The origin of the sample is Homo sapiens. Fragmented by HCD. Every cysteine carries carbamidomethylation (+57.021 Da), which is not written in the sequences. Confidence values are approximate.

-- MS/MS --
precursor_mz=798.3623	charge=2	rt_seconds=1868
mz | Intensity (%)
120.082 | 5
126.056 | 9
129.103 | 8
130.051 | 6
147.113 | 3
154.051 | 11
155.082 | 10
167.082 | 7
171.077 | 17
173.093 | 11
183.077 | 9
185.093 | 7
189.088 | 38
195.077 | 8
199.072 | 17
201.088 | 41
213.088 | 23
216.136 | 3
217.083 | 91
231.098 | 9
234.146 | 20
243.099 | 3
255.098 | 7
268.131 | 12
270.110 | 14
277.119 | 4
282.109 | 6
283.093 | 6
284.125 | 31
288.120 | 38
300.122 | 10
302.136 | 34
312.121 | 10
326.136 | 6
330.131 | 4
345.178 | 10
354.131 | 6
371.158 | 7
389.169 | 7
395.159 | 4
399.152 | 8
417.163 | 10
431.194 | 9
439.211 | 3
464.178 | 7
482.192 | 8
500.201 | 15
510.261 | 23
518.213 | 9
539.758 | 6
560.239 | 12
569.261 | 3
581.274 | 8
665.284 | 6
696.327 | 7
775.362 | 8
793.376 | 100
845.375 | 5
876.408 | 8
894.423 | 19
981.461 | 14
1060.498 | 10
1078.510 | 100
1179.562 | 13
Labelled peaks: 147.113 y1 +K | 234.146 y2 +S | 510.261 y4 +FE | 696.327 y6 +GE | 793.376 y7 +P | 894.423 y8 +T | 981.461 y9 +S | 1078.510 y10 +P | 539.758 y10++ | 1179.562 y11 +T | 217.083 b2 +SE | 288.120 b3 +A | 417.163 b4 +E | 518.213 b5 +T | 129.103 y1-H2O | 216.136 y2-H2O | 345.178 y3-H2O | 775.362 y7-H2O | 876.408 y8-H2O | 1060.498 y10-H2O | 581.274 y11-H2O++ | 199.072 b2-H2O | 270.110 b3-H2O | 399.152 b4-H2O | 500.201 b5-H2O | 189.088 a2 | 389.169 a4 | 155.082 int PG | 167.082 int PS-H2O | 173.093 int EA-CO | 183.077 int EA-H2O | 185.093 int PS | 201.088 int EA | 213.088 int ET-H2O | 231.098 int ET | 277.119 int EF | 284.125 int PGE | 302.136 int AET | 312.121 int EAE-H2O | 330.131 int EAE | 431.194 int PGEF | 560.239 int PGEFE | 569.261 int PSTPGE | 120.082 immonium F
Top hit: SEAETPSTPGEFESK 0.99
Modifications: none | Precursor mass error: +6.4 ppm | Bonds covered: 11 of 14 | Protein match: Sulfotransferase 4A1 (SULT4A1, Q9BR01) | Location: 4-18 | Protein's organism: Homo sapiens | Measured neutral mass: 1594.710 Da